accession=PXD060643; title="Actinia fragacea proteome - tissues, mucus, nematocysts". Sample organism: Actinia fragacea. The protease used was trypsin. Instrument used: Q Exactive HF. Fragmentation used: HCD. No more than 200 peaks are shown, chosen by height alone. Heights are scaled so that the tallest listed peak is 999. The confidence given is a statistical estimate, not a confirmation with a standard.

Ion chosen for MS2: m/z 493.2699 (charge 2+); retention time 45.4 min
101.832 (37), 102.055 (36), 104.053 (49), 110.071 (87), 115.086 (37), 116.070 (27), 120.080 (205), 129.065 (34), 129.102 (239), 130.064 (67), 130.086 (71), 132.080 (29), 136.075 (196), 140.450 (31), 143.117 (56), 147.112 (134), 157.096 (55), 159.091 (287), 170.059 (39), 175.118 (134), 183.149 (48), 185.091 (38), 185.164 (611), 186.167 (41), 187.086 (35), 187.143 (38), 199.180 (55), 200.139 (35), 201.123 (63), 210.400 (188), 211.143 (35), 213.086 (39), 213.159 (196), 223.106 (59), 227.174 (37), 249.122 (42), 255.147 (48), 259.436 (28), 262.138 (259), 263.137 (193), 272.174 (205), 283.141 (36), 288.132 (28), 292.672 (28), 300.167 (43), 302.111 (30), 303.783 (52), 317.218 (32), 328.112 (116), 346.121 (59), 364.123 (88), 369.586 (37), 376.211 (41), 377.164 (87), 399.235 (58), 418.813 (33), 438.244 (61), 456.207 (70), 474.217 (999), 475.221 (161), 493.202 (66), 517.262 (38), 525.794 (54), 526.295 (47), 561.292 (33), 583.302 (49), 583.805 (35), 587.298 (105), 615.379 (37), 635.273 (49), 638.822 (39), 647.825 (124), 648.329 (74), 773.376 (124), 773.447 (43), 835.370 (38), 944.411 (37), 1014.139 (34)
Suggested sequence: LVWIPDDK, firm, 99%
PTMs: none | Formula: C47H72N10O13 | Theoretical neutral mass: 984.5280 Da | Precursor mass error: -2.8 ppm | Share of listed intensity explained: 55% | Protein match: Myosin-10-like (LOC116307794, A0A6P8J216) | Position in protein: 29-36 | Precursor neutral mass: 984.525 Da
Peaks accounted for:
129.102,y1-H2O
130.086,y1-NH3
147.112,y1
159.091,imm. W
183.149,internal IP-CO
185.091,internal PD-CO
185.164,a2
186.167,a2 iso1
211.143,internal IP
213.086,internal PD
213.159,b2
262.138,y2
272.174,internal WI-CO
300.167,internal WI
328.112,internal PDD
377.164,y3
399.235,b3
456.207,y4-H2O
474.217,y4
475.221,y4 iso1
587.298,y5
773.376,y6